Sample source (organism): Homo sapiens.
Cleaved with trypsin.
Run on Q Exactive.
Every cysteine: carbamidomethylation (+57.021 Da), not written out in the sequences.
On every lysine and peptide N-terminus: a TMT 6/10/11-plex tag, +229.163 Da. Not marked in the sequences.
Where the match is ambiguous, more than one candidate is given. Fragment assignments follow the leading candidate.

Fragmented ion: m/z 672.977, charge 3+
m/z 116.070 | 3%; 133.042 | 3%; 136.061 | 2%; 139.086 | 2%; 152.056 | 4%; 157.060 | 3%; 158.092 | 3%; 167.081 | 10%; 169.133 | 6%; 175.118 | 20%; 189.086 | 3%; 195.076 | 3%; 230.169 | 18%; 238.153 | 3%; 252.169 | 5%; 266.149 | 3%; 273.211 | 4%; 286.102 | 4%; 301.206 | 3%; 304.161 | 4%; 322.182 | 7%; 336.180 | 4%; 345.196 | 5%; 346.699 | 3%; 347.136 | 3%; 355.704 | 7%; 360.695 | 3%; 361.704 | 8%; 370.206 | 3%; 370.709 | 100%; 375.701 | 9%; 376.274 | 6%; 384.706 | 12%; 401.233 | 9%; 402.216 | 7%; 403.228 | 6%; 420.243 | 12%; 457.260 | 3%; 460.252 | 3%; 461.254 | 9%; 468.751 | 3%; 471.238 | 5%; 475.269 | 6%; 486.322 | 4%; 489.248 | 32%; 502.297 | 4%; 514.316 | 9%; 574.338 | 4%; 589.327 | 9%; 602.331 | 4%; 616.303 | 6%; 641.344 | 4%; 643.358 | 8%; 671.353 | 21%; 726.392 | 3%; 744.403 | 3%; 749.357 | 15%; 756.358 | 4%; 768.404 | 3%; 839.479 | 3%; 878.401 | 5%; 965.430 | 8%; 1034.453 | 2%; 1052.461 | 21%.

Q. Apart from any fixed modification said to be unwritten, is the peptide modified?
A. Affirmative: phosphorylation on S5.

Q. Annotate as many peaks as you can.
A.
ion	m/z
b3	489.248
y9	1052.461
b5-H3PO4	671.353
y1	175.118
intact tag	230.169
y6	749.357
a3	461.254
y5	589.327
y8	965.430
b2	402.216
y3	403.228
y7	878.401
b1	345.196
b3-H2O	471.238
b4	602.331
a4	574.338
y4	502.297
y2	304.161
Imm-C(cam)	133.042
y1-NH3	158.092
int(CSV)	347.136
b6-H3PO4	768.404
y9-H2O	1034.453

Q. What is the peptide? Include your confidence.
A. DGSIS[Phospho]PVSSECSVVER 0.99

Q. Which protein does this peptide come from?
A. Zinc finger and BTB domain-containing protein 44 (ZBTB44, Q8NCP5), residues 157 to 172.

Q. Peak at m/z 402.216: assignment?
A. m/z 402.216 is labelled b2, which refers to the first 2 residues (DG), charge 1+.

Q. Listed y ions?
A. y1, y2, y3, y4, y5, y6, y7, y8 and y9.